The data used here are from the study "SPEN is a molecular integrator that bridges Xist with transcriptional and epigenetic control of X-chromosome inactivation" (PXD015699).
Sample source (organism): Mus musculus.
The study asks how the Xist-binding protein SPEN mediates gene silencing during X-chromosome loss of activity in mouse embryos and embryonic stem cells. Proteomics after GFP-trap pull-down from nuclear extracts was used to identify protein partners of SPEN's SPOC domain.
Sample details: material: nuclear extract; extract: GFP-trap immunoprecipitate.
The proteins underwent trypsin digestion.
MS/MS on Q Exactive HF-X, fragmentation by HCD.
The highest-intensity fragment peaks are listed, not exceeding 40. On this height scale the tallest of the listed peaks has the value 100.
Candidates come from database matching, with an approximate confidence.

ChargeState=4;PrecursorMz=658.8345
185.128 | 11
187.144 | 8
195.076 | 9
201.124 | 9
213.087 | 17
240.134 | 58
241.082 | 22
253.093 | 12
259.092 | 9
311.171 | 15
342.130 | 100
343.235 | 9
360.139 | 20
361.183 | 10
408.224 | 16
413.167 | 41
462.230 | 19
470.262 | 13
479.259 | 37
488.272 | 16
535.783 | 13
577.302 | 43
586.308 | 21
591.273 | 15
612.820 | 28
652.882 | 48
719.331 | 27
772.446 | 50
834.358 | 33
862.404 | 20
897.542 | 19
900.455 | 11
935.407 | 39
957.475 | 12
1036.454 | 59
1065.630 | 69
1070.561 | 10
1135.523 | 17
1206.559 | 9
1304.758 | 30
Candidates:
1. AIPTTGRGSSGVGLTAAVTTDQETGER: 90%
Intensity explained: 23% | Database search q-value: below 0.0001 | Protein: DNA replication licensing factor MCM3 (Mcm3, P25206) | Taxon: Mus musculus | Measured neutral mass: 2631.309 Da
What each peak is: 185.128 b(2); 361.183 y(3); 462.230 y(4); 591.273 y(5); 719.331 y(6); 834.358 y(7); 935.407 y(8); 1036.454 y(9); 1135.523 y(10); 1206.559 y(11)